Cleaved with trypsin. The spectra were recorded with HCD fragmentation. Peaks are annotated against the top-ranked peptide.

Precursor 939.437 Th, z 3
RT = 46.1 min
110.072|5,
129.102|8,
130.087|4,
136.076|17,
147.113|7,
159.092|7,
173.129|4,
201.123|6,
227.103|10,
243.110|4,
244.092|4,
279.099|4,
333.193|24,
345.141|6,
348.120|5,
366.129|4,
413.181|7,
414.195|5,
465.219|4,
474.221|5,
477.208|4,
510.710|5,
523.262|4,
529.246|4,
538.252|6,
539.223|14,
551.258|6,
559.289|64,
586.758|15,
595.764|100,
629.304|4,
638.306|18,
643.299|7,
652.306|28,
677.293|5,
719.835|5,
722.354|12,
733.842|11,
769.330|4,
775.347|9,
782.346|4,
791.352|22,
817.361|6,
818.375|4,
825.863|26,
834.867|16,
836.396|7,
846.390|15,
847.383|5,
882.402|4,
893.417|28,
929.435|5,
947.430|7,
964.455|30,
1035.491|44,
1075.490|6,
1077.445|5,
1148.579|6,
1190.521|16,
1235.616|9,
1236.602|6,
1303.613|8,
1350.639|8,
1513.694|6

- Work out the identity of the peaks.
  b12²⁺ 595.764, y4 559.289, y9 1035.491, y8 964.455, b13²⁺ 652.306, y7 893.417, b16-H2O²⁺ 825.863, y2 333.193, b15²⁺ 791.352, imm. Y 136.076, b16²⁺ 834.867, b12 1190.521, b9 846.390, b12-H2O²⁺ 586.758, y5 722.354, b14²⁺ 733.842, internal-PE 227.103, y11 1235.616, b8 775.347, y12 1350.639, b13 1303.613, y1-H2O 129.102, internal-PEW 413.181, b10 947.430, b13-H2O²⁺ 643.299, y6 836.396, imm. W 159.092, y1 147.113, y10 1148.579, internal-TQD 345.141, b11²⁺ 538.252, y13 1513.694, internal-SI 201.123, b11 1075.490, b6 551.258, b10²⁺ 474.221, imm. H 110.072, b5 414.195, internal-YDS-H2O 348.120, b10-H2O 929.435, b11-H2O²⁺ 529.246, y1-NH3 130.087, internal-YDS 366.129, b15-H2O²⁺ 782.346, internal-SI-CO 173.129, b17-H2O²⁺ 882.402, a6 523.262, internal-QD 244.092, internal-YD 279.099, internal-AGN 243.110, b10-H2O²⁺ 465.219

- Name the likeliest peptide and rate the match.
  IGGAN(+0.98)HSHATQDLYDSIAAGNYPEWK - high, 90%